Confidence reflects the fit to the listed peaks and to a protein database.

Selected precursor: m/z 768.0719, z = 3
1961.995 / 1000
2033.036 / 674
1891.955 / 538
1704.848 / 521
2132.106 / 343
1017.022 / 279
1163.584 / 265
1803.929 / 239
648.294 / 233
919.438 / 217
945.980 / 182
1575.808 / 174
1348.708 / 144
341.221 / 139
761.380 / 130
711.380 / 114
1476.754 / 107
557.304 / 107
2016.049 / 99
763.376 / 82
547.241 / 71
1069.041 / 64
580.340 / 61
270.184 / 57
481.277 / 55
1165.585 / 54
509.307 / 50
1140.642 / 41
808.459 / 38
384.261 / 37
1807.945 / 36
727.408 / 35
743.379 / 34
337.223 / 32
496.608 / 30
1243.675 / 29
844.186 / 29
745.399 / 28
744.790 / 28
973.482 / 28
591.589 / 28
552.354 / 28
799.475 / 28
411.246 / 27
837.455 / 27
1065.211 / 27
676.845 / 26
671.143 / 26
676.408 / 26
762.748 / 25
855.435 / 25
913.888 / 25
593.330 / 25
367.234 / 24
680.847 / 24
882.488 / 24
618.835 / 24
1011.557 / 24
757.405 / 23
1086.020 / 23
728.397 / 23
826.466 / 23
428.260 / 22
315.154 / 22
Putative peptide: GIVAASVEVQGKPFSAITDAEGR
Confidence: confident, 99%
Modifications: none
Calculated monoisotopic mass: 2301.1965 Da
Share of listed intensity explained: 72%
Source protein: TonB-linked outer membrane protein, SusC/RagA family (SAMN05444388_12128, A0A1M5VZ16)
Organism: Flavobacterium johnsoniae
Precursor neutral mass: 2301.194 Da
Residues whose order the peaks leave open: G1-I2, P13-F14, S15-A16, D19-R23
Labelled peaks: 1961.995 is y19, 2033.036 is y20, 1704.848 is y16, 2132.106 is y21, 1017.022 is y20++, 1163.584 is y11, 1803.929 is y17, 648.294 is y6, 919.438 is y9, 945.980 is y18++, 1575.808 is y15, 1348.708 is y13, 341.221 is b4, 761.380 is y7, 1476.754 is y14, 547.241 is y5, 580.340 is b7-H2O, 270.184 is b3, 481.277 is b6-H2O, 808.459 is b9-H2O, 727.408 is b8, 743.379 is y7-H2O, 1011.557 is b11, 826.466 is b9

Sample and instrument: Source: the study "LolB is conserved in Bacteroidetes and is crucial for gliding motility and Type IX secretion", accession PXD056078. The sample was obtained from Flavobacterium johnsoniae. Enzyme used for proteolysis: trypsin. Spectrometer: timsTOF Pro.